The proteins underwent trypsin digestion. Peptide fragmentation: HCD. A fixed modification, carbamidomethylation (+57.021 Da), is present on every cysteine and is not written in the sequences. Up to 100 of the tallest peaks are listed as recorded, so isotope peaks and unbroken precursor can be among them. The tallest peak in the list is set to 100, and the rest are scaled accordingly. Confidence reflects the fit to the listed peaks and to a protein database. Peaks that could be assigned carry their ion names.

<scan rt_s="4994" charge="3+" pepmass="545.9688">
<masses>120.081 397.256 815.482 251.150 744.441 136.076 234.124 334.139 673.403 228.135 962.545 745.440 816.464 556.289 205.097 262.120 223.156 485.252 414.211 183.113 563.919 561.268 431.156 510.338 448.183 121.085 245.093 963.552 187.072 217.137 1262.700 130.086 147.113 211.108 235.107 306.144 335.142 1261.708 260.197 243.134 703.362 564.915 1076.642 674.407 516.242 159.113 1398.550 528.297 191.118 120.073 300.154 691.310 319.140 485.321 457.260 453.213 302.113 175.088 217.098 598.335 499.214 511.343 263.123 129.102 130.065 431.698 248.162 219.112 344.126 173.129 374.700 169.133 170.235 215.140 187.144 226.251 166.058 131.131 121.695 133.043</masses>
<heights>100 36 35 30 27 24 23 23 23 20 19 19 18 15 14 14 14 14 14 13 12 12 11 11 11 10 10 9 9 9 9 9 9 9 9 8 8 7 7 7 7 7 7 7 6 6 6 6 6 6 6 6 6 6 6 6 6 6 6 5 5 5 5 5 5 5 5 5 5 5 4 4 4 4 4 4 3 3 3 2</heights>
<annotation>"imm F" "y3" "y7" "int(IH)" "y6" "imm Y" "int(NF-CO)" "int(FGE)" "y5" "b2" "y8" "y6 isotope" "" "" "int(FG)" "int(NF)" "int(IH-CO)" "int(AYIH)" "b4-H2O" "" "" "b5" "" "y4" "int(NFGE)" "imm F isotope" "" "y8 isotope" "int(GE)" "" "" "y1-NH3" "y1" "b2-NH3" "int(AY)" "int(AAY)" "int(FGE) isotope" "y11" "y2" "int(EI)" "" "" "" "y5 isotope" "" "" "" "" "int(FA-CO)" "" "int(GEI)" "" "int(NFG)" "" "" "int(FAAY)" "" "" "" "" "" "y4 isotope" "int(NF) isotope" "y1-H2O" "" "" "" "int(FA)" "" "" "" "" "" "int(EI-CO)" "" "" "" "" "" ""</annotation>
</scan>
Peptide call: INFGEIFAAYIHIK - high
Modified residues: none
Formula: C80H118N18O19
Theoretical neutral mass: 1634.8821 Da
Precursor error: +1.5 ppm
Explained intensity: 72%
Cleavages seen: 11 of 13
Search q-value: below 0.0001